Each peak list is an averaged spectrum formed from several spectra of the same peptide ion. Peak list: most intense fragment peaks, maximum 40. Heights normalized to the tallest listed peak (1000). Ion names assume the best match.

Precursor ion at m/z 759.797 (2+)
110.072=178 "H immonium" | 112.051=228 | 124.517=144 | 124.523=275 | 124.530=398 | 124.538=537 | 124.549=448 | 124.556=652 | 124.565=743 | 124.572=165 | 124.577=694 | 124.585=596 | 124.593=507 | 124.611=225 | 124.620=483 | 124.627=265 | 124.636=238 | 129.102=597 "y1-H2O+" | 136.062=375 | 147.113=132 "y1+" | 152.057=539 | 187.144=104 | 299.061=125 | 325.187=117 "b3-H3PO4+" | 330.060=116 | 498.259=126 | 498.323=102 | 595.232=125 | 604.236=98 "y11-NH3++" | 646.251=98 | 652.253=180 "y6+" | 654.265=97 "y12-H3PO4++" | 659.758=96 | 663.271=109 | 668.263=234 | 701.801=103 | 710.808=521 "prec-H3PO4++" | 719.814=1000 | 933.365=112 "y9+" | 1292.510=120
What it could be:
* LT[Phospho]QYSHGAGC[Carbamidomethyl]GC[Carbamidomethyl]K (possible, 45%)
* LTQYS[Phospho]HGAGC[Carbamidomethyl]GC[Carbamidomethyl]K (unlikely, 30%)
* LTQY[Phospho]SHGAGC[Carbamidomethyl]GC[Carbamidomethyl]K (unlikely, 15%)
These differ only in where the modification sits.
Source protein: Selenide, water dikinase (selD, P16456); Location: 8-20; Taxon: Escherichia coli

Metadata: The sample was sourced from Escherichia coli. Fragmentation method: HCD.